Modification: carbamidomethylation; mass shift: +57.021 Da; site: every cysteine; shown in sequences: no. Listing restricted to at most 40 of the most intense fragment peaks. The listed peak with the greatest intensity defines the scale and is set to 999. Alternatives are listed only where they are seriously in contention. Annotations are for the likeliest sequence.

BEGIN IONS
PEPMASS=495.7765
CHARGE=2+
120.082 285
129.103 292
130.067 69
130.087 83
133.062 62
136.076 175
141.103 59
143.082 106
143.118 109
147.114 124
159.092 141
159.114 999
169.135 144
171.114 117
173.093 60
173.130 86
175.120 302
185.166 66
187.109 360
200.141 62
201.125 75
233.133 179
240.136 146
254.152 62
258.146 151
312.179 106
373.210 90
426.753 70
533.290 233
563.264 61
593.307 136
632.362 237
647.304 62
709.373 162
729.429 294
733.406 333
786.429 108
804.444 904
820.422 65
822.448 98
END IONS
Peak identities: 175.12 -> y1, 533.29 -> y4, 632.36 -> y5, 733.41 -> y6, 804.44 -> y7, 187.11 -> b2, 258.15 -> b3, 786.43 -> y7-H2O, 240.14 -> b3-H2O, 159.11 -> a2, 143.12 -> internal VA-CO, 171.11 -> internal VA, 173.09 -> internal AT, 173.13 -> internal TV-CO, 201.13 -> internal TV
Top hit: SVATVNIMR
Certainty: 99%
Modifications: none; Error: +5.7 ppm; Share of listed intensity explained: 58%; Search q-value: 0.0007; Neutral mass: 989.538 Da; Order not shown by the fragments: S1-V2, N6-M8

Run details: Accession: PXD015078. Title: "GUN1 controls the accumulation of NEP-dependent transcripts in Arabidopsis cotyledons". The sample was taken from Arabidopsis thaliana. Sample details: strain: Col-0; genotype: wild type; material: seedlings (cotyledons); treatment: lincomycin; time: 6 days after sowing; extract: soluble protein fraction. Cleaved with trypsin. The peptides were measured on Q Exactive.